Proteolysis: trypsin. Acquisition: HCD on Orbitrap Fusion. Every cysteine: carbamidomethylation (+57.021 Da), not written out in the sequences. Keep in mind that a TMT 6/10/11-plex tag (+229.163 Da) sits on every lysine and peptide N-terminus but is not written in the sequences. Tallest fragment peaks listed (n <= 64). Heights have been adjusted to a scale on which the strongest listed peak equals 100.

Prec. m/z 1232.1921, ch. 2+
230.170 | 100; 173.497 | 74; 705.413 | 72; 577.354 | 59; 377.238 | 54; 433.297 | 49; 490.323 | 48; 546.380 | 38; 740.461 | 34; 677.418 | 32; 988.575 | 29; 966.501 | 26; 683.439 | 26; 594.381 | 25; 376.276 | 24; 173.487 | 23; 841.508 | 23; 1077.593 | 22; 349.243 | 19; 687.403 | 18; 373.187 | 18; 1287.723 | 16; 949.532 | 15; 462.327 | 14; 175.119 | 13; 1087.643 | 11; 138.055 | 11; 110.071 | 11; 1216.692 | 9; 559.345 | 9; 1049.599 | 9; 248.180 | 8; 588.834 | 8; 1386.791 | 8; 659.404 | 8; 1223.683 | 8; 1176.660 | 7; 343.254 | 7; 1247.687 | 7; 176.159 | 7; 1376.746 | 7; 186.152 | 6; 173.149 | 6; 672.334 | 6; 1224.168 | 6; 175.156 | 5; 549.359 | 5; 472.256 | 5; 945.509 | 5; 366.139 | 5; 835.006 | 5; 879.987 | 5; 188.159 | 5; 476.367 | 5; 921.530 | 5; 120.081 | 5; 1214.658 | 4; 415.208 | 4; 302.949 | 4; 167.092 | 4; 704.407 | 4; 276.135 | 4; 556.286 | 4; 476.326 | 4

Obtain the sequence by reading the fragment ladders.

The neutral mass calculated from the precursor m/z 1232.1921 and charge 2+ is 2462.370 Da.

The y ions, taken from the C-terminus, build up from water plus a proton (19.018):
y1 376.276: +357.258 = K(+229.16)
y2 433.297: +57.021 = G
y3 546.380: +113.083 = L/I
y4 683.439: +137.059 = H
y5 740.461: +57.022 = G
y6 841.508: +101.047 = T
y7 988.575: +147.067 = F
y8 1087.643: +99.068 = V
y9 1216.692: +129.049 = E
y10 1287.723: +71.031 = A
y11 1386.791: +99.068 = V
Subtract the last y ion from the whole peptide (MH+): 1076.59 = an open gap

b ladder from the N-terminus, baseline proton = 1.007:
b1 377.238: +376.231 = F with the terminal +229.16
b2 490.323: +113.085 = L/I
b3 577.354: +87.031 = S
b4 705.413: +128.059 = Q
b6 949.532: +244.119 = a gap, perhaps F + P, or L/I + M
b7 1077.593: +128.061 = Q
b8 1176.660: +99.067 = V
b9 1247.687: +71.027 = A
b10 1376.746: +129.059 = E

From these steps alone: FLSQ{244.119}QVAEVFTGHLGK. L is written for L/I.

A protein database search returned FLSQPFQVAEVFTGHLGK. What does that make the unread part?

244.119 Da is PF, whose residues add up to 244.121.
Its calculated mass is 2462.373 Da, and the precursor gives 2462.370.

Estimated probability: 0.99
Marked peaks: 230.170 = tag ion, 705.413 = b4, 577.354 = b3, 377.238 = b1, 433.297 = y2, 490.323 = b2, 546.380 = y3, 740.461 = y5, 677.418 = a4, 988.575 = y7, 683.439 = y4, 376.276 = y1, 841.508 = y6, 1077.593 = b7, 349.243 = a1, 687.403 = b4-H2O, 373.187 = int QPF, 1287.723 = y10, 949.532 = b6, 462.327 = a2, 1087.643 = y8, 110.071 = Imm-H, 1216.692 = y9, 559.345 = b3-H2O, 1049.599 = a7, 1386.791 = y11, 1223.683 = p-NH3 2+, 1176.660 = b8, 1247.687 = b9, 1376.746 = b10, 672.334 = int PFQVAE, 549.359 = a3, 472.256 = int PFQV, 879.987 = y14 2+, 120.081 = Imm-F, 276.135 = int FQ